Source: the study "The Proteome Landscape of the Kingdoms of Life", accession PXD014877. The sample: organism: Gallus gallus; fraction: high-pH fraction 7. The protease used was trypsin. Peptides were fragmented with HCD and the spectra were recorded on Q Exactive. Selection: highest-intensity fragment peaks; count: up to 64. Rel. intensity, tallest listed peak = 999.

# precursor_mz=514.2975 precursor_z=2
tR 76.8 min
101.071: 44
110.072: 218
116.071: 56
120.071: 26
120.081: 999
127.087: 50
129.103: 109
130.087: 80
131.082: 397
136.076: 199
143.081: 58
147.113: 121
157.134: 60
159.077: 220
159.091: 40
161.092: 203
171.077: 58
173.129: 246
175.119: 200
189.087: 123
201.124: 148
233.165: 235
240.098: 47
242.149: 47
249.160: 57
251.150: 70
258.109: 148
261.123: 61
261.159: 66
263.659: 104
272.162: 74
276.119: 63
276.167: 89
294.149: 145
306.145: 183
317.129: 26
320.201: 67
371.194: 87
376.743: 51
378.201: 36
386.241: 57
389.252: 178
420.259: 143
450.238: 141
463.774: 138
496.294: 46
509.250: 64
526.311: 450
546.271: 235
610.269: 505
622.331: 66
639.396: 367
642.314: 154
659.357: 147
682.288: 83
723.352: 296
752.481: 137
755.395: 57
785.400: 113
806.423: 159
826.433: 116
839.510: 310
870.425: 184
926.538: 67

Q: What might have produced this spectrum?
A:
1. TSSLLHLTR - 0.99

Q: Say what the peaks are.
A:
- y(1), 175.119
- y(2), 276.167
- y(3), 389.252
- y(4), 526.311
- y(4)²⁺, 263.659
- y(5), 639.396
- y(5)²⁺, 320.201
- y(6), 752.481
- y(6)²⁺, 376.743
- y(7), 839.510
- y(7)²⁺, 420.259
- y(8), 926.538
- y(8)²⁺, 463.774
- b(2), 189.087
- b(3), 276.119
- b(2)-H2O, 171.077
- b(3)-H2O, 258.109
- b(4)-H2O, 371.194
- a(2), 161.092
- imm. H, 110.072

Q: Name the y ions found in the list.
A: y1, y2, y3, y4, y5, y6, y7 and y8.

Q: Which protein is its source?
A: Essential for reactive oxygen species protein (CYBC1, A0A8V1AM90, Gallus gallus), residues 9 to 17.

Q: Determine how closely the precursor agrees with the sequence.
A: The m/z calculates to 514.2984, so the error is -1.7 ppm.

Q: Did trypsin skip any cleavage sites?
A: No missed sites.